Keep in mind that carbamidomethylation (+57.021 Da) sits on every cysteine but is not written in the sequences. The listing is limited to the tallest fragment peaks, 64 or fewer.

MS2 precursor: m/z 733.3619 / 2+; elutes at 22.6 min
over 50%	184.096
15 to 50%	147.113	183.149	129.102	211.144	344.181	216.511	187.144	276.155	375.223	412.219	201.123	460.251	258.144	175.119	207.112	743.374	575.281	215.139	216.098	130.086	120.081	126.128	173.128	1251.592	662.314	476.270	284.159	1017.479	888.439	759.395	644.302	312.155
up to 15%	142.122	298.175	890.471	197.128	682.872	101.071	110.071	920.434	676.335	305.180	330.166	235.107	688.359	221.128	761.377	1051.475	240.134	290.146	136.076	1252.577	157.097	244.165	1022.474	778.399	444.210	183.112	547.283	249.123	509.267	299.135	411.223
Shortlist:
1. ITSFEEAK[+100.0160]GLDR (0.99)
Modified residues: succinylation on K8
Molecular formula: C63H100N16O24
Monoisotopic mass: 1464.7096 Da
Intensity explained: 20%
Backbone bonds with an ion: 8 of 11
Protein's organism: Mus musculus
Observed mass: 1464.709 Da
Stretches of unproven order: I1-T2, S3-F4, G9-L10
Interpreted peaks: 175.12 = y1, 290.15 = y2, 460.25 = y4, 688.36 = y5, 759.40 = y6, 888.44 = y7, 1017.48 = y8, 1251.59 = y10, 215.14 = b2, 197.13 = b2-H2O, 284.16 = b3-H2O, 187.14 = a2, 120.08 = imm. F

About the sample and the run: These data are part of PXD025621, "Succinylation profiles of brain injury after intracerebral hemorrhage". The sample comes from Mus musculus. Sample details: strain: C57BL/6; material: brain tissue; treatment: sham (saline injection); time: 3 days after surgery; extract: succinyllysine-enriched peptides. Enzyme used for proteolysis: trypsin. The spectra come from Q Exactive HF, and fragmentation was by HCD.